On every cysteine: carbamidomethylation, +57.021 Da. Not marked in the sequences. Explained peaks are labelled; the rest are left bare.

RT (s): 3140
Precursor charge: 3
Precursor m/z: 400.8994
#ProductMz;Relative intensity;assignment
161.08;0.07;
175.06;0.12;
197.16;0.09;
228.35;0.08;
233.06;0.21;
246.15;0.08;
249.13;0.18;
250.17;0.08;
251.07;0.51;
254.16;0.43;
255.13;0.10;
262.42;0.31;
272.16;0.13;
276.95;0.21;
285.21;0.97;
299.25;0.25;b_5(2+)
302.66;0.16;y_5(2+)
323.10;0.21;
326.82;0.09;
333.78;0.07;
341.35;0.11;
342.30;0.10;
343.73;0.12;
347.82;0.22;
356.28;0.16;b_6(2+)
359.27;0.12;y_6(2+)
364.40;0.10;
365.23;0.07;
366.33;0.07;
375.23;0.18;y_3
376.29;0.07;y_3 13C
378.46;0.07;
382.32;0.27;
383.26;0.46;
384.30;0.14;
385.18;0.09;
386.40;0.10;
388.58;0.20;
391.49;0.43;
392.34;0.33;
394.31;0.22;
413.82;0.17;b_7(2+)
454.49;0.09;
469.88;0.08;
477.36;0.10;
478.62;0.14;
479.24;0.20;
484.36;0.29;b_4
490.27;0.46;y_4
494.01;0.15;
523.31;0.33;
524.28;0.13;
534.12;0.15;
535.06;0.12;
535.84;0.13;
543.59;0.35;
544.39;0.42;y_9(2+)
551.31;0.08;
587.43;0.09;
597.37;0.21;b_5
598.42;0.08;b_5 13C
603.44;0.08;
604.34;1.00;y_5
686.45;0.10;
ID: LKEIINDIDK
Match probability: 99%
PTMs: none; Monoisotopic mass: 1199.6762 Da; Mass error: +0.2 ppm; Backbone bonds with an ion: 5 of 9; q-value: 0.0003; From protein: UPF0750 membrane protein YdeO (ydeO, P96672); Observed mass: 1199.676 Da; Order not shown by the fragments: K2-I4, I8-K10

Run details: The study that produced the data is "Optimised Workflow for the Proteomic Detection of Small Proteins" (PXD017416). Organism(s): Bacillus subtilis subsp. subtilis str. 168. The sample: strain: 168 trp+; material: cells; extract: trypsin digest; method: LTQ Orbitrap Elite, CID. The peptides come from proteins digested with trypsin. Fragment ions were generated by CID. Fragment masses are of low resolution, good to about 0.5 m/z.